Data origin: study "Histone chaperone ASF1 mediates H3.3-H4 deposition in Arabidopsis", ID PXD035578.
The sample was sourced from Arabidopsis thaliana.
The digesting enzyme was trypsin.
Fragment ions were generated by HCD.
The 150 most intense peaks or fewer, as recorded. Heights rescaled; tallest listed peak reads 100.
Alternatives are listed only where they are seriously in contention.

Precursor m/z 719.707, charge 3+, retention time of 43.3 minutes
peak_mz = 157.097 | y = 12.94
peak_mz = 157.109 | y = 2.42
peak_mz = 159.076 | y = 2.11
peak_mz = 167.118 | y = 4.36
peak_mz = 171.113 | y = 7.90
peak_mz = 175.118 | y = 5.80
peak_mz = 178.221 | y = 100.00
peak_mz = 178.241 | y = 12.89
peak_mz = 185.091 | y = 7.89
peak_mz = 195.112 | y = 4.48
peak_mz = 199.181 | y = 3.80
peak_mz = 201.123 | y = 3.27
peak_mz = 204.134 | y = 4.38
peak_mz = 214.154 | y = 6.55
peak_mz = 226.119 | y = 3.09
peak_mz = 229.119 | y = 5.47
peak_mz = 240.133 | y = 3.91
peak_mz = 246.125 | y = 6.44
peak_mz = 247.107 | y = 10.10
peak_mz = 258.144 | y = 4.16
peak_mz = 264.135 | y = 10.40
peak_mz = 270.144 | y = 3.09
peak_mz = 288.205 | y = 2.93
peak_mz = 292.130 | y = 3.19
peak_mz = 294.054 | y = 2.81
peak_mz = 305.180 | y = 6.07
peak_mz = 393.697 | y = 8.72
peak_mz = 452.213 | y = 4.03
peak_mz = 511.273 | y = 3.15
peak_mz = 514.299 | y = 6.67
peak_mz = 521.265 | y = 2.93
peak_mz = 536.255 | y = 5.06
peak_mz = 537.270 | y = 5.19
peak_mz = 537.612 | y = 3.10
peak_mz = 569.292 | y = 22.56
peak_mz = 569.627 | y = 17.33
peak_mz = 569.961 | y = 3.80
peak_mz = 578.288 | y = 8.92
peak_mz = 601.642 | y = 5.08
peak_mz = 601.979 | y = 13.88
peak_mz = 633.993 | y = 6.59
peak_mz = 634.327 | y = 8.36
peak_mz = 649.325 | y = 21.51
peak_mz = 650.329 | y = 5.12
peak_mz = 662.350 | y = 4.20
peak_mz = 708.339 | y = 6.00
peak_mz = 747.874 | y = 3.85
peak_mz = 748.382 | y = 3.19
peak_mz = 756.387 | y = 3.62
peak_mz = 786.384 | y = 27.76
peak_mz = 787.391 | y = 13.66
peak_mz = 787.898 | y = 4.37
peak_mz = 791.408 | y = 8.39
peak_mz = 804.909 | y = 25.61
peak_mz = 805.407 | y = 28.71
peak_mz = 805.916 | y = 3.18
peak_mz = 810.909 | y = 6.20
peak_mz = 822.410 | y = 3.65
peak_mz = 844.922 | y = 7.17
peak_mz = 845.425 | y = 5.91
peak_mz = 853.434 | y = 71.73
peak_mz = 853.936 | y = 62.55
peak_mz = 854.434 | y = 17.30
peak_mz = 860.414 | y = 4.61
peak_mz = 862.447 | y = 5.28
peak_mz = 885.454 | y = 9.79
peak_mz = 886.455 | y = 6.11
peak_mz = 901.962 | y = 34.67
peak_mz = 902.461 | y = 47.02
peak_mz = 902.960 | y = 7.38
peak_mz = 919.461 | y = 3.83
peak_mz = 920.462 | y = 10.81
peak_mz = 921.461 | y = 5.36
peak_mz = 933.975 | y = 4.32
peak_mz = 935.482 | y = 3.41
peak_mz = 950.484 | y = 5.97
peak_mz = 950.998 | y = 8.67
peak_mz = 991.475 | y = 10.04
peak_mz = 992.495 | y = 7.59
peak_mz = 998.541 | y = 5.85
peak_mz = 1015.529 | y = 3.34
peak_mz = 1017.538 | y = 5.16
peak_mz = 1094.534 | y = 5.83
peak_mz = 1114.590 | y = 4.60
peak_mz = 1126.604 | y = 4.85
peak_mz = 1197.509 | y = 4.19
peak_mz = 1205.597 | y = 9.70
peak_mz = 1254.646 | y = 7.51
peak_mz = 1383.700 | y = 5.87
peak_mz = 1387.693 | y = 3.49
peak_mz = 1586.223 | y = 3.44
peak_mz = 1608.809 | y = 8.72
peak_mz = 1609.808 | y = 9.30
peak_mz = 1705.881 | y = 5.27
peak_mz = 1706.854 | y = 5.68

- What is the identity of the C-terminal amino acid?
  R = arginine.

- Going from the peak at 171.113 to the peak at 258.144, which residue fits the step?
  The spacing comes out at 87.031. That corresponds to serine (S), residue mass 87.032.

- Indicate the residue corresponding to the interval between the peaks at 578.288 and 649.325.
  Difference 71.037, in line with alanine (A) (residue mass 71.037).

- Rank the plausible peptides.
  AVSPPPPQEQQLVHASQTSR (prob. 99%)

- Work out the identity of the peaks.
  y1-H2O	157.109
b2	171.113
y1	175.118
b3-H2O	240.133
b3	258.144
y7^2+	393.697
int PPQE	452.213
y5	578.288
y17^3+	633.993
y17^3+ M+1	634.327
y6	649.325
y6 M+1	650.329
y13-NH3^2+	747.874
y13-NH3^2+ M+1	748.382
y13^2+	756.387
y7	786.384
y7 M+1	787.391
y14^2+	804.909
y14^2+ M+1	805.407
y15-NH3^2+	844.922
y15-NH3^2+ M+1	845.425
y15^2+	853.434
y15^2+ M+1	853.936
y15^2+ M+2	854.434
y8	885.454
y8 M+1	886.455
y16^2+	901.962
y16^2+ M+1	902.461
y16^2+ M+2	902.960
y17^2+	950.484
y9	998.541
y10	1126.604
y11	1254.646
y12	1383.700
y14	1608.809
y14 M+1	1609.808
y15	1705.881